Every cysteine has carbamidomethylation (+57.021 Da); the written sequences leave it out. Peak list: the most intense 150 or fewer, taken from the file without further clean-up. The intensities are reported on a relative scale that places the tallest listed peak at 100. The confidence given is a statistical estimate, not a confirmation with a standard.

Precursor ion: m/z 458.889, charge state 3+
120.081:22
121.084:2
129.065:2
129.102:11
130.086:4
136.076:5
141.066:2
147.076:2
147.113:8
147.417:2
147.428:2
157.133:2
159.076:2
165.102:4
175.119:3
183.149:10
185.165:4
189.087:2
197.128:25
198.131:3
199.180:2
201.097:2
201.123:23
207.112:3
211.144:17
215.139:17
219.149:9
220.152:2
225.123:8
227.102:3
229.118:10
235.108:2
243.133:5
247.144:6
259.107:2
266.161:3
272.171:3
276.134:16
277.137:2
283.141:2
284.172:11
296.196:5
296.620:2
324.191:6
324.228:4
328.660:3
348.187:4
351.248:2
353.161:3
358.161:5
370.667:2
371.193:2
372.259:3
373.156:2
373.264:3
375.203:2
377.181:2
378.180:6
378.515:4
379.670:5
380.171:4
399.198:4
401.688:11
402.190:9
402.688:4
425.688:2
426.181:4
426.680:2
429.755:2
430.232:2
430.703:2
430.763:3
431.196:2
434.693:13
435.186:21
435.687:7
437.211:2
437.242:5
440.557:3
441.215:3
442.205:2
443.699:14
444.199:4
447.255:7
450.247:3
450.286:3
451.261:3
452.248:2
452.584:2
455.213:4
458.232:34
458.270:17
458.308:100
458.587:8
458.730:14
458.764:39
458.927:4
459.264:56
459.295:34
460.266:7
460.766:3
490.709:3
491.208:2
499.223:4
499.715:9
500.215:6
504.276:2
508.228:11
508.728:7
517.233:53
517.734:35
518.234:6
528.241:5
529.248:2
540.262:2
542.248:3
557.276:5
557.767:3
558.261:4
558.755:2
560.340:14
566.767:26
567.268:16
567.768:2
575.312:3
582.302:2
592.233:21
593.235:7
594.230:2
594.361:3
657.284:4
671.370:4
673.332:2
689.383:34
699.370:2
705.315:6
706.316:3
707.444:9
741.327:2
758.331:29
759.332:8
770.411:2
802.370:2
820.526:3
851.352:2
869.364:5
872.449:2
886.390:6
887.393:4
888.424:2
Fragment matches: [(147.113, "y1 +K"), (284.172, "y2 +H"), (399.198, "y3 +D"), (528.241, "y4 +E"), (657.284, "y5 +E"), (758.331, "y6 +T"), (379.670, "y6++"), (886.390, "y7 +Q"), (443.699, "y7++"), (517.233, "y8++ +F"), (566.767, "y9++ +V"), (378.180, "y9+++"), (243.133, "b2 +EL"), (129.102, "y1-H2O"), (130.086, "y1-NH3"), (266.161, "y2-H2O"), (370.667, "y6-H2O++"), (869.364, "y7-NH3"), (434.693, "y7-H2O++"), (435.186, "y7-NH3++"), (508.228, "y8-H2O++"), (557.767, "y9-H2O++"), (225.123, "b2-H2O"), (324.191, "b3-H2O"), (215.139, "a2"), (219.149, "int(VF-CO)"), (247.144, "int(VF)"), (276.134, "int(FQ)"), (375.203, "int(VFQ)"), (377.181, "int(FQT)"), (120.081, "immonium F"), (121.084, "immonium F iso1"), (220.152, "int(VF-CO) iso1"), (277.137, "int(FQ) iso1"), (378.515, "y9+++ iso1"), (380.171, "y6++ iso1"), (435.687, "y7-NH3++ iso1"), (444.199, "y7++ iso1"), (508.728, "y8-H2O++ iso1"), (517.734, "y8++ iso1"), (518.234, "y8++ iso2"), (529.248, "y4 iso1"), (567.268, "y9++ iso1"), (567.768, "y9++ iso2"), (759.332, "y6 iso1"), (887.393, "y7 iso1")]
Top hit: ELVFQTEEDHK
ID confidence: almost certain, 99%
PTMs: none
Molecular formula: C60H91N15O22
Calculated monoisotopic mass: 1373.6463 Da
Bonds covered: 9 of 10
Precursor neutral mass: 1373.645 Da
Residues whose order the peaks leave open: E1-L2

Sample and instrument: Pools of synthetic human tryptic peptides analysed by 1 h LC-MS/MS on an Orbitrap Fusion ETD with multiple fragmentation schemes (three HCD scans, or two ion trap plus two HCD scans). The sample: run type: standard. Note that fragmentation was by HCD. These are synthetic peptides, not a digest.